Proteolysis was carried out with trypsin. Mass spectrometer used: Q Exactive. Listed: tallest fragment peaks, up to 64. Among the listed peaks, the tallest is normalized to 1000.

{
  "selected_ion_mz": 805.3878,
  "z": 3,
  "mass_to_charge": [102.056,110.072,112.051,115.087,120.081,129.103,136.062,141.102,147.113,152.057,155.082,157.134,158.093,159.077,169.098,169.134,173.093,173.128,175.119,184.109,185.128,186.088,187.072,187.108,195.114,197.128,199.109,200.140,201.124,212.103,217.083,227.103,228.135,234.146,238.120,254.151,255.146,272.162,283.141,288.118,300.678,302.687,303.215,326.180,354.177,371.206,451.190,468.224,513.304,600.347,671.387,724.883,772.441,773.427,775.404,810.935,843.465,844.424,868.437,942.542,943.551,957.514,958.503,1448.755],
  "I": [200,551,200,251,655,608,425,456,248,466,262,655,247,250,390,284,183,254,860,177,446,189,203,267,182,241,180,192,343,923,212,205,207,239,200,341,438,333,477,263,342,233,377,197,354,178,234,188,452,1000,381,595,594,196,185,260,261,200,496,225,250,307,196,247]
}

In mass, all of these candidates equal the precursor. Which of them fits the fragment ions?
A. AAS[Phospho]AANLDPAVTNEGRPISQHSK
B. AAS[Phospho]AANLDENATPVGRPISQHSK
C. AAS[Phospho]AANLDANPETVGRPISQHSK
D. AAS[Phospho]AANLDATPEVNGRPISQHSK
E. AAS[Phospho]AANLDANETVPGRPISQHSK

Answer D: AAS[Phospho]AANLDATPEVNGRPISQHSK. Match counts for b and y ions: 5 for A, 5 for B, 6 for C, 8 for D and 6 for E.

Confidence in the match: high, 99%
Annotation:
102.056 immonium E
110.072 immonium H
115.087 a2
129.103 y1-H2O
147.113 y1
212.103 b3-H3PO4
234.146 y2
283.141 b4-H3PO4
288.118 int(DAT)
354.177 b5-H3PO4
371.206 y3
468.224 b6-H3PO4
724.883 y13 2+
775.404 y14 2+
810.935 y15 2+
868.437 y16 2+
1448.755 y13